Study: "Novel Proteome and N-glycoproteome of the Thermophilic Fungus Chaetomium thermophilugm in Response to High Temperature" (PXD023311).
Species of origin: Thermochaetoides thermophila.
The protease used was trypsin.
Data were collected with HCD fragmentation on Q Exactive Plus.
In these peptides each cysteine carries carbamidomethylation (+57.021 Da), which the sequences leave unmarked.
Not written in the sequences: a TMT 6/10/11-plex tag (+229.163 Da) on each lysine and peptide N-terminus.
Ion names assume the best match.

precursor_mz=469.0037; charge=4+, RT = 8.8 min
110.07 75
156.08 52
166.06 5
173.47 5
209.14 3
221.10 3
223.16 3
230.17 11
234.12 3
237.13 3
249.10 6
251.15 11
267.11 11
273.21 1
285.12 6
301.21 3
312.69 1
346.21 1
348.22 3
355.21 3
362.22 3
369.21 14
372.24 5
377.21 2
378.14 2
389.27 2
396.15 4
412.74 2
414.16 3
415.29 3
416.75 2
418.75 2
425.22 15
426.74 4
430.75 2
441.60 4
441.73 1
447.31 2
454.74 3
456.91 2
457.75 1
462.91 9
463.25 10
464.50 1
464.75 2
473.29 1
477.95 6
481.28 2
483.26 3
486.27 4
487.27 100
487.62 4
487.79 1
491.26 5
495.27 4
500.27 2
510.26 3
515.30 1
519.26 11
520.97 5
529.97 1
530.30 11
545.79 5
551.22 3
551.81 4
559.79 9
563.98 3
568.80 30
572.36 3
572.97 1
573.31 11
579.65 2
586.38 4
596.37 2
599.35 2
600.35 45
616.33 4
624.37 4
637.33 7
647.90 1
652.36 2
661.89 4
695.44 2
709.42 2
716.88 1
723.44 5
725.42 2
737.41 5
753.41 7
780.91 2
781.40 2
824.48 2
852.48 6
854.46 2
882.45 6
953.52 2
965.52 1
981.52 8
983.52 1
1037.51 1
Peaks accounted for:
ion	m/z
y1 +H	156.08
y2 +E	285.12
y3 +E	414.16
y4 +H	551.22
y5²⁺ +K	454.74
y6 +E	1037.51
y6²⁺	519.26
y7²⁺ +V	568.80
y8²⁺ +H	637.33
y8³⁺	425.22
y9³⁺ +L	462.91
b1 +A	301.21
b2 +A	372.24
b3 +D	487.27
b4 +L	600.35
b5 +H	737.41
b5²⁺	369.21
b6²⁺ +V	418.75
b7 +E	965.52
b7²⁺	483.26
b8²⁺ +K	661.89
b8³⁺	441.60
b10³⁺ +HE	530.30
b11³⁺ +E	573.31
y2-H2O	267.11
y3-H2O	396.15
y6-H2O²⁺	510.26
y7-H2O²⁺	559.79
a1	273.21
a4	572.36
a5	709.42
p-H2O⁴⁺	464.50
p-NH3⁴⁺	464.75
int(HV-CO)	209.14
int(LH-CO)	223.16
int(HV)	237.13
int(LH)	251.15
int(VEK)	586.38
int(EKH)	624.37
int(HVEK)	723.44
int(EKHE)	753.41
immonium H	110.07
whole tag	230.17
y9³⁺ isotope	463.25
Putative peptide: AADLHVEKHEEH (confident, 99%)
Mods: only the fixed ones
Elemental formula: C76[13C]8H131N21[15N]2O25
Monoisotopic mass: 1871.9896 Da
Matched intensity: 77%